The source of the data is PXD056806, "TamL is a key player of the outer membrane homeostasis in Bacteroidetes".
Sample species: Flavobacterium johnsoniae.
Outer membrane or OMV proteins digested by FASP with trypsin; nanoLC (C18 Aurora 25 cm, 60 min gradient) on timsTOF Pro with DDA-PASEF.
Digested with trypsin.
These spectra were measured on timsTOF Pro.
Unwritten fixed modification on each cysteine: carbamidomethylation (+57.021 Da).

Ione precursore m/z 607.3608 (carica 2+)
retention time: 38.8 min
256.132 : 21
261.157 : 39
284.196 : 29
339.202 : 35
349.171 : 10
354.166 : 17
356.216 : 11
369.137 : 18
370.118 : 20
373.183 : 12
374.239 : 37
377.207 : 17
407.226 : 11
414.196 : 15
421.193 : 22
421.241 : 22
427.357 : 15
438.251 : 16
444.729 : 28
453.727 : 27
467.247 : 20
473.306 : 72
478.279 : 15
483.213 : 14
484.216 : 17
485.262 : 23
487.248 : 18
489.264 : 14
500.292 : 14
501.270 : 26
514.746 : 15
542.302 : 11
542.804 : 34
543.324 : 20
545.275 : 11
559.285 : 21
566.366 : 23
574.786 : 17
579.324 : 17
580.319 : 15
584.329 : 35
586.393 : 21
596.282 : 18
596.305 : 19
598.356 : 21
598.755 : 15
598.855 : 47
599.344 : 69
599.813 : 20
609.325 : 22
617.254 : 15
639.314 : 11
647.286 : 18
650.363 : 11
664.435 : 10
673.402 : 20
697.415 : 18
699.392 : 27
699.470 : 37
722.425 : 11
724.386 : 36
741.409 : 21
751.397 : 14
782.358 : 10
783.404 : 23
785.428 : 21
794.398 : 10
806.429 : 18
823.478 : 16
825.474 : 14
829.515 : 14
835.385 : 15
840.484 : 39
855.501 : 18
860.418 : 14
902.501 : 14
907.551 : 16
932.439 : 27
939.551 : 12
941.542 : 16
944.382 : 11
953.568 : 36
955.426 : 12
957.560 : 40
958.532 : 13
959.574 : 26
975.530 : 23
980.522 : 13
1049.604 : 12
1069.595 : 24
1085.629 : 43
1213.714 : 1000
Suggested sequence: KQEELLVLNK (99%)
Mass error: -0.6 ppm | Intensity explained: 52% | From protein: Outer membrane protein TolC (SAMN05444388_101684, A0A1M5H402) | Location: 263-272 | Taxon: Flavobacterium johnsoniae | Measured neutral mass: 1212.707 Da
Peak identities: y2 261.157 | y3 374.239 | y4 473.306 | y9(2+) 543.324 | y5 586.393 | p-H2O(2+) 598.356 | p-NH3(2+) 598.855 | y6 699.470 | b6-NH3 724.386 | b6 741.409 | b7 840.484 | y8-H2O 939.551 | b8 953.568 | y8 957.560 | b9-H2O 1049.604 | y9 1085.629 | p 1213.714